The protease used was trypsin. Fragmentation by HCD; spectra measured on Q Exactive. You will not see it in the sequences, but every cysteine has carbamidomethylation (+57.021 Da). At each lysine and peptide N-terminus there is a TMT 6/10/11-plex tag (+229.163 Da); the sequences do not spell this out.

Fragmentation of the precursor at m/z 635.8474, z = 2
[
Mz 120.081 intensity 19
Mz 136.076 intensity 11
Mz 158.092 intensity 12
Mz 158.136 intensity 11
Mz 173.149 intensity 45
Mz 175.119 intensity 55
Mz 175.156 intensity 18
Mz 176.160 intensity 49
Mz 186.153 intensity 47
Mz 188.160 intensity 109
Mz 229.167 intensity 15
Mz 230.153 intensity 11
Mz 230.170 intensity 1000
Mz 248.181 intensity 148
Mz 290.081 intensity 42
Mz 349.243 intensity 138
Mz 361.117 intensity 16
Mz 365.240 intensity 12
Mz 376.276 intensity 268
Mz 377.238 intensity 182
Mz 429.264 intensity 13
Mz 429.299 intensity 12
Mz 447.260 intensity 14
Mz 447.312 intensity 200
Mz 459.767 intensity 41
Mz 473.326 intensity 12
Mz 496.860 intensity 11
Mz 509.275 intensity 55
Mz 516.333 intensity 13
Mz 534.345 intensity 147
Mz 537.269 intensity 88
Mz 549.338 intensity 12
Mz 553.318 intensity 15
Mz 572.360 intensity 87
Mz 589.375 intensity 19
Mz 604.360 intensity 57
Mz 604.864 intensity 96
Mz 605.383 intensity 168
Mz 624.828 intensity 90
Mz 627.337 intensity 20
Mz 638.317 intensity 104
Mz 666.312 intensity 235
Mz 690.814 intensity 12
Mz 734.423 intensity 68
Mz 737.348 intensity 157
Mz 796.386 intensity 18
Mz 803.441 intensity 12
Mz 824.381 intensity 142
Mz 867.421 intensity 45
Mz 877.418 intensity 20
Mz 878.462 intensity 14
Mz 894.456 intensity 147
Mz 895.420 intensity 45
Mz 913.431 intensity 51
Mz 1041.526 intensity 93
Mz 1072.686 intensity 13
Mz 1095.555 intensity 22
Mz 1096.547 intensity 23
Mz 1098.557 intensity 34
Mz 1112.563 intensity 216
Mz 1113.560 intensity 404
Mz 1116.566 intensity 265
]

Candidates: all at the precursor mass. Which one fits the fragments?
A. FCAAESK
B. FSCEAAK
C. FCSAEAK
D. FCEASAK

Option D. The b and y ions that match come to 6 for A, 6 for B, 8 for C and 12 for D.

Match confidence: 99%
What each peak is:
120.081,imm F
230.170,tag ion
290.081,internal CE
349.243,a1
361.117,internal CEA
376.276,y1
377.238,b1
429.299,y2-18
447.312,y2
509.275,a2
516.333,y3-18
534.345,y3
537.269,b2
605.383,y4
627.337,parent-17^2
638.317,a3
666.312,b3
734.423,y5
737.348,b4
796.386,a5
824.381,b5
867.421,a6
894.456,y6
895.420,b6